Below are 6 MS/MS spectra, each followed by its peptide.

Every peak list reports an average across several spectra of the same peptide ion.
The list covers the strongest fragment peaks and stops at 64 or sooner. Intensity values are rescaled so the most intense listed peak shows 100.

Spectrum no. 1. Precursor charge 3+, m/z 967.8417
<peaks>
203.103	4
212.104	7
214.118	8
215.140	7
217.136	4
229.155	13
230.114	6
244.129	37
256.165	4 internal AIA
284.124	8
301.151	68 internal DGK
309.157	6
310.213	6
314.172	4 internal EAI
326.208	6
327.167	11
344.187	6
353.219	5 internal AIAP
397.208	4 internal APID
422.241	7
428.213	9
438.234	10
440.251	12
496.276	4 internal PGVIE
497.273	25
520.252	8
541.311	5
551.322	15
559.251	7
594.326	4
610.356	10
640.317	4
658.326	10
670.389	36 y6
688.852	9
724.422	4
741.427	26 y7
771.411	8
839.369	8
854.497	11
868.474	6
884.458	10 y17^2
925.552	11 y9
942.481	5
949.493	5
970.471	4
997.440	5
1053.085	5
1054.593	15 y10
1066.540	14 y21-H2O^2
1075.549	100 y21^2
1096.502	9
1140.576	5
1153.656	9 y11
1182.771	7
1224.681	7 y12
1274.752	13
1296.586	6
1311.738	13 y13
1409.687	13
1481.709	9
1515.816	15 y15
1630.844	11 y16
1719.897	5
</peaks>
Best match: LGAPIDGKGPLDHDGFSAVEAIAPGVIER, probability 90%
Modifications: none | Elemental formula: C129H205N35O41 | Explained intensity: 47% | Order not fixed by the main ion series: L1-K8, G9-D12, G15-F16, A21-I22, P24-R29

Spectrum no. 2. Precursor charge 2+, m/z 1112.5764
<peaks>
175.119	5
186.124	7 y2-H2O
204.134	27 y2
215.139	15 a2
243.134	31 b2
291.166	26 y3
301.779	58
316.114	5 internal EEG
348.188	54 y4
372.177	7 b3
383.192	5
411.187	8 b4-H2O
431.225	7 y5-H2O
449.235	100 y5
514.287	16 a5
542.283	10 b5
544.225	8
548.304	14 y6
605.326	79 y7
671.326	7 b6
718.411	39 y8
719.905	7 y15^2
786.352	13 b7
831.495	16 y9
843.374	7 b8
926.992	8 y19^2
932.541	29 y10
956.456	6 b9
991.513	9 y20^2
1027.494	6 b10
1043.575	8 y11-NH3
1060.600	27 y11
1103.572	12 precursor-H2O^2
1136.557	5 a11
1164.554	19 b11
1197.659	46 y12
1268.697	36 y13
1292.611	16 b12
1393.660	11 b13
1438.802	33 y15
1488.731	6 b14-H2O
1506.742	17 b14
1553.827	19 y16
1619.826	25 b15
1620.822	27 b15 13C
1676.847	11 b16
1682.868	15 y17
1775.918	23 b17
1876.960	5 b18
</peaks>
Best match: LEEGLEDGLAHQTLLGVTGSGK, probability 99%
Modifications: none | Elemental formula: C95H158N26O35 | Explained intensity: 92% | Order not fixed by the main ion series: L1-E2, G4-L5, G21-K22

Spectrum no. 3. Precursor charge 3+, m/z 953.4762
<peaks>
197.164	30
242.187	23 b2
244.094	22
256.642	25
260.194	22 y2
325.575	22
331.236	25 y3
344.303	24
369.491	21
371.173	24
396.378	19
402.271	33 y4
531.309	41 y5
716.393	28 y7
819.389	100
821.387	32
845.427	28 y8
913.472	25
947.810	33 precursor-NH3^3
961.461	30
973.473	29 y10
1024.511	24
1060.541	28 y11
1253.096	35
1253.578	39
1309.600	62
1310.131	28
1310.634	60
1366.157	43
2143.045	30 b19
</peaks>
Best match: KLIDATFADRVFFC(+57.02)NSGAEANEAALK, probability 90%
Modifications: carbamidomethylation on C14 | Elemental formula: C126H196N34O40S | Explained intensity: 32% | Order not fixed by the main ion series: K1-L2, I3-N15, G17-A18, A20-N21, L25-K26

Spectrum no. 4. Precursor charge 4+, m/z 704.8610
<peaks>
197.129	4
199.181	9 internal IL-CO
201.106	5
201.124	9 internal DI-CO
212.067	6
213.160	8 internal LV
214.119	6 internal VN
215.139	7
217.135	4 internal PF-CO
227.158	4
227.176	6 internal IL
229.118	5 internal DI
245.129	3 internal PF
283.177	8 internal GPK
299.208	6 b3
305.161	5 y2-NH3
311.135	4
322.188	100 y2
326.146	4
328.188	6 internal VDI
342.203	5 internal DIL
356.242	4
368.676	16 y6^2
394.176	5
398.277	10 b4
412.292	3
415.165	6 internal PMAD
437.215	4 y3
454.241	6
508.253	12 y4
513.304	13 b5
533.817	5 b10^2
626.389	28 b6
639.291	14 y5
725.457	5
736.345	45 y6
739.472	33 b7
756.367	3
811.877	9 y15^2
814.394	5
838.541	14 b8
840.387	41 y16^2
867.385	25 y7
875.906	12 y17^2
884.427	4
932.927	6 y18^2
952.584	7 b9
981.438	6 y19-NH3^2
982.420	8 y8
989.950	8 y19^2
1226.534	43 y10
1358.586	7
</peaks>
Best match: LGKVDILVNNAGGGGPKPFDMPMADFR, probability 99%
Modifications: none | Elemental formula: C125H198N34O36S2 | Explained intensity: 88% | Order not fixed by the main ion series: L1-K3, G13-K17, P18-F19, F26-R27

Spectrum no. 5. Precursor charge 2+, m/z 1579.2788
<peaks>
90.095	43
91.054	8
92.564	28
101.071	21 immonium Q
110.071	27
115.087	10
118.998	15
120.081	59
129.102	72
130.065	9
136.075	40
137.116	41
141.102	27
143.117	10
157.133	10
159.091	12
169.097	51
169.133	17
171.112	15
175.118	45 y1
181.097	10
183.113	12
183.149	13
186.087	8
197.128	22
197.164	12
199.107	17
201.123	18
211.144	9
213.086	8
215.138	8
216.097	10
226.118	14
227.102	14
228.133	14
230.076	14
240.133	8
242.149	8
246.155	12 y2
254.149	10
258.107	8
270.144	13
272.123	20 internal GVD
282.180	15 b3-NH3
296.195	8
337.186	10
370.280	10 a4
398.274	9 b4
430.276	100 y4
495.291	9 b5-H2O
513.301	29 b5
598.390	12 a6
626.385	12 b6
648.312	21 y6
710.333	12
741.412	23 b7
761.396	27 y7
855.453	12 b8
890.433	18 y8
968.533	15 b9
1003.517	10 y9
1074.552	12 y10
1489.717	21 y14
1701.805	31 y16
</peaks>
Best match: KLGVDIDNLLC(+57.02)SQPDTGEQALEICDALAR, probability 99%
Modifications: carbamidomethylation on C11 | Elemental formula: C132H221N37O48S2 | Explained intensity: 38% | Order not fixed by the main ion series: K1-V4, L10-Q13, P14-D15, T16-Q19, C24-D25, A26-L27

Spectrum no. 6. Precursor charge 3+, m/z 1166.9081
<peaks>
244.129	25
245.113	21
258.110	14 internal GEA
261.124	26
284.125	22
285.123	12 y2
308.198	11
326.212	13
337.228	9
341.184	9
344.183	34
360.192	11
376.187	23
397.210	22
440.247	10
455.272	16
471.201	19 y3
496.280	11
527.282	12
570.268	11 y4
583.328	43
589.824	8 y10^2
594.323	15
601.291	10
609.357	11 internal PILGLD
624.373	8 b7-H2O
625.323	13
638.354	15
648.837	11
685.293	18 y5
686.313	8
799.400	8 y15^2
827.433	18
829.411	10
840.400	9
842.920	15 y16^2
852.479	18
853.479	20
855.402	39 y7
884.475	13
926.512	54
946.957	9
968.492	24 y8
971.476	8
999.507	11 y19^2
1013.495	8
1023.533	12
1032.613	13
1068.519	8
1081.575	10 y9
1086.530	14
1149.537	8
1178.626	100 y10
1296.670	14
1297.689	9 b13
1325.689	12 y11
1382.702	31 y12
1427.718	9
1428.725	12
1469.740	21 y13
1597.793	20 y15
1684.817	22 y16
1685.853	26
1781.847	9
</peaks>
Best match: LAVVSTAN(+0.98)QDSPLM(+15.99)GEAISGASGFPILGLDVWEH, probability 90%
Modifications: deamidation on N8 and oxidation on M14 | Elemental formula: C155H240N38O52S | Explained intensity: 38% | Order not fixed by the main ion series: L1-L13, M14-G15, E16-I18, G20-A21, G28-L29, E33-H34

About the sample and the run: Species sampled: Escherichia coli. Ion dissociation was performed by HCD.